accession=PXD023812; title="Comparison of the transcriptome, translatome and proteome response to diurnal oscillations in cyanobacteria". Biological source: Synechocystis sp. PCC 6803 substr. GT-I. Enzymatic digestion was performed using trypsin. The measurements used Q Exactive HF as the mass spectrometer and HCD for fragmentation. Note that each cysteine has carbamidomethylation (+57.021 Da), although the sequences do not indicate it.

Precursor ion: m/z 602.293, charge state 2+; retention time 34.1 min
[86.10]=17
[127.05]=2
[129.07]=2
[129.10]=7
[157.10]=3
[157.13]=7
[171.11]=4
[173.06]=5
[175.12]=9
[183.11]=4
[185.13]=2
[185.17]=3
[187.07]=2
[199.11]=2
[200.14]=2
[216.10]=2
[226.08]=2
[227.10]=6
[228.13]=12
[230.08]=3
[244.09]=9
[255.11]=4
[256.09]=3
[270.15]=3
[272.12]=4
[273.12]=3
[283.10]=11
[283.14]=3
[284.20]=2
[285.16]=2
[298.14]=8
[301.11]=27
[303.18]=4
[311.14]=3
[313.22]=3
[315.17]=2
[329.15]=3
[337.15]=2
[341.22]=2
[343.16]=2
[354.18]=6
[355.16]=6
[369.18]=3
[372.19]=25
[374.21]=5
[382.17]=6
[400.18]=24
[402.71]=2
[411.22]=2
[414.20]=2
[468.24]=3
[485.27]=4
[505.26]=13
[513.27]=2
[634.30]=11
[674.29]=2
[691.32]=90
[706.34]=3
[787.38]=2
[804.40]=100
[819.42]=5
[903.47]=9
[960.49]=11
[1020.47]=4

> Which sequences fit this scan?
GDAGVIGEMAQR (0.99)

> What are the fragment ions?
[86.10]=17 L/I immonium
[127.05]=2 n/a
[129.07]=2 int. AG
[129.10]=7 int. GV-CO
[157.10]=3 int. GV
[157.13]=7 n/a
[171.11]=4 int. IG
[173.06]=5 b(2)
[175.12]=9 y(1)
[183.11]=4 n/a
[185.13]=2 n/a
[185.17]=3 n/a
[187.07]=2 int. DA
[199.11]=2 n/a
[200.14]=2 n/a
[216.10]=2 a(3)
[226.08]=2 b(3)-H2O
[227.10]=6 n/a
[228.13]=12 int. AGV
[230.08]=3 n/a
[244.09]=9 b(3)
[255.11]=4 n/a
[256.09]=3 n/a
[270.15]=3 n/a
[272.12]=4 n/a
[273.12]=3 a(4)
[283.10]=11 b(4)-H2O
[283.14]=3 n/a
[284.20]=2 n/a
[285.16]=2 n/a
[298.14]=8 n/a
[301.11]=27 b(4)
[303.18]=4 y(2)
[311.14]=3 n/a
[313.22]=3 n/a
[315.17]=2 n/a
[329.15]=3 n/a
[337.15]=2 n/a
[341.22]=2 int. AGVI
[343.16]=2 int. DAGV
[354.18]=6 n/a
[355.16]=6 n/a
[369.18]=3 n/a
[372.19]=25 a(5)
[374.21]=5 y(3)
[382.17]=6 b(5)-H2O
[400.18]=24 b(5)
[402.71]=2 y(7)²⁺
[411.22]=2 n/a
[414.20]=2 n/a
[468.24]=3 n/a
[485.27]=4 a(6)
[505.26]=13 y(4)
[513.27]=2 b(6)
[634.30]=11 y(5)
[674.29]=2 y(6)-NH3
[691.32]=90 y(6)
[706.34]=3 n/a
[787.38]=2 y(7)-NH3
[804.40]=100 y(7)
[819.42]=5 n/a
[903.47]=9 y(8)
[960.49]=11 y(9)
[1020.47]=4 n/a

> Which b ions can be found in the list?
b2, b3, b4, b5 and b6.

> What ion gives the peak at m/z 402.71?
At m/z 402.71: y(7)²⁺, corresponding to the last 7 residues (IGEMAQR), charge 2+.

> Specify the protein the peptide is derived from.
Glycogen operon protein GlgX (glgX, P73608), residues 424 to 435.

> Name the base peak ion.
Identity of m/z 804.40: y(7) - the last 7 residues (IGEMAQR), charge 1+.